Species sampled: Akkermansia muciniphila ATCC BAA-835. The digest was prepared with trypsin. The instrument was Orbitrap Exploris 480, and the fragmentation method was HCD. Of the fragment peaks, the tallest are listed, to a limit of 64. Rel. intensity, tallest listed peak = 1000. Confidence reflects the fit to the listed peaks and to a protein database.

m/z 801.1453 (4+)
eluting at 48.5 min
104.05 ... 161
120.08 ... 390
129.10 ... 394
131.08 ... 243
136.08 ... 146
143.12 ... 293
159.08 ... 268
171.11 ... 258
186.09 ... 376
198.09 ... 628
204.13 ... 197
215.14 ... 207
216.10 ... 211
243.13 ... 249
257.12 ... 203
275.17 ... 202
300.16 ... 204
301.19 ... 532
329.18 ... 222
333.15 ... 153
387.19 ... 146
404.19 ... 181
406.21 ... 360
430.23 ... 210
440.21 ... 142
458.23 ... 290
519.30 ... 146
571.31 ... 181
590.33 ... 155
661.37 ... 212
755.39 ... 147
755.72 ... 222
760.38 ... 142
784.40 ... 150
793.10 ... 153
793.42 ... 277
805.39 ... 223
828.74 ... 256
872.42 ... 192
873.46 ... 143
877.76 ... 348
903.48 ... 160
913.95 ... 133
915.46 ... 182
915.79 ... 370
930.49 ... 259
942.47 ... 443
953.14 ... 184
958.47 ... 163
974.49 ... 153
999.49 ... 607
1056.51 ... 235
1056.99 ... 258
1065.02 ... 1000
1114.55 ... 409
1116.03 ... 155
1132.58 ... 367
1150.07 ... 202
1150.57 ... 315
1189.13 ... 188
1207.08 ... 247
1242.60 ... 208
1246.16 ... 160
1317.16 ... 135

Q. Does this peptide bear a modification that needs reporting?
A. No, there is none to report.

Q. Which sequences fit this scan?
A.
#1 ASGLELFANAVMNGGGLKDHSNDELAAIMAGK | 99%

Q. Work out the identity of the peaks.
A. 104.05 (imm. M); 120.08 (imm. F); 129.10 (y1-H2O); 131.08 (a2); 143.12 (int(GL-CO)); 159.08 (b2); 171.11 (int(GL)); 186.09 (int(AN)); 198.09 (b3-H2O); 204.13 (y2); 215.14 (int(LE-CO)); 216.10 (b3); 243.13 (int(LE)); 257.12 (int(ANA)); 275.17 (y3); 300.16 (int(GLE)); 301.19 (a4); 329.18 (b4); 333.15 (int(FAN)); 387.19 (int(SGLE)); 404.19 (int(FANA)); 406.21 (y4); 430.23 (a5); 440.21 (b5-H2O); 458.23 (b5); 519.30 (y5); 571.31 (b6); 590.33 (y6); 661.37 (y7); 828.74 (y25 3+); 877.76 (y26 3+); 913.95 (y18 2+); 915.46 (y27 3+); 915.79 (y27 3+ isotope); 942.47 (y19 2+); 958.47 (y28 3+); 974.49 (b10); 999.49 (y20 2+); 1056.51 (y21-NH3 2+); 1065.02 (y21 2+); 1114.55 (y22 2+); 1132.58 (y11); 1150.07 (y23 2+); 1150.57 (y23 2+ isotope); 1207.08 (y24 2+); 1242.60 (y25 2+)

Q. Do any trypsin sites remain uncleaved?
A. 1, located after K18.

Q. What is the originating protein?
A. Peptidase M16 domain protein (Amuc_0576, B2UPD6), residues 537 to 568.